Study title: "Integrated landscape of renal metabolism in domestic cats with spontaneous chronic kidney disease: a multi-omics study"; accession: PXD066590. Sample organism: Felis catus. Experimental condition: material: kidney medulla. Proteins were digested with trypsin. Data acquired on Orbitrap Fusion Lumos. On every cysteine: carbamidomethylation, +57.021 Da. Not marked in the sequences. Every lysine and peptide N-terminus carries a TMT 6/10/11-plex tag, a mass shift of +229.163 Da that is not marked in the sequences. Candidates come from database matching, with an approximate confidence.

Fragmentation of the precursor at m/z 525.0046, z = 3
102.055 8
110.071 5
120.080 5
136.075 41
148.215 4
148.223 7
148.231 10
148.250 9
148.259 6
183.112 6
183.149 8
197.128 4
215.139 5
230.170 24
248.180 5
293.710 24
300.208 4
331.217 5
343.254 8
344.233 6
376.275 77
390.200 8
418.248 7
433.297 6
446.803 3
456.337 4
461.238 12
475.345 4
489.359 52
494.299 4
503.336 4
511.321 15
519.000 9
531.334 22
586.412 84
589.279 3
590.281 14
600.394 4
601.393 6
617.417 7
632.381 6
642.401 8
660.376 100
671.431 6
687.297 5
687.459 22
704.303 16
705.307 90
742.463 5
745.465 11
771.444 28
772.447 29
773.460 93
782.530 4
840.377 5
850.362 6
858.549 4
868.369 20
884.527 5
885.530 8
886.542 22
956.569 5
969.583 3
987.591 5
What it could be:
* TSLELLTPLK, probability 0.99
Formula: C67[13C]8H131N13[15N]2O20 | Monoisotopic mass: 1571.9904 Da | Precursor error: +1.0 ppm | Explained intensity: 57% | Backbone bonds with an ion: 9 of 9 | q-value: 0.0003 | Protein match: Vitamin K-dependent protein S (PROS1, A0ABI7XN73) | Location: 623-632 | Species: Felis catus | Neutral mass: 1571.992 Da
Matched peaks:
102.055 8 E immonium
110.071 5 ?
120.080 5 ?
136.075 41 ?
148.215 4 ?
148.223 7 ?
148.231 10 ?
148.250 9 ?
148.259 6 ?
183.112 6 ?
183.149 8 ?
197.128 4 int. LT-H2O
215.139 5 int. LT
230.170 24 tag ion
248.180 5 ?
293.710 24 y3++
300.208 4 ?
331.217 5 b1
343.254 8 ?
344.233 6 y4++
376.275 77 y1
390.200 8 ?
418.248 7 b2
433.297 6 ?
446.803 3 ?
456.337 4 ?
461.238 12 ?
475.345 4 ?
489.359 52 y2
494.299 4 ?
503.336 4 a3
511.321 15 ?
519.000 9 prec-H2O+++
531.334 22 b3
586.412 84 y3
589.279 3 ?
590.281 14 ?
600.394 4 ?
601.393 6 ?
617.417 7 ?
632.381 6 a4
642.401 8 ?
660.376 100 b4
671.431 6 ?
687.297 5 ?
687.459 22 y4
704.303 16 ?
705.307 90 ?
742.463 5 ?
745.465 11 a5
771.444 28 ?
772.447 29 ?
773.460 93 b5
782.530 4 y5-H2O
840.377 5 ?
850.362 6 ?
858.549 4 a6
868.369 20 ?
884.527 5 ?
885.530 8 ?
886.542 22 b6
956.569 5 ?
969.583 3 b7-H2O
987.591 5 b7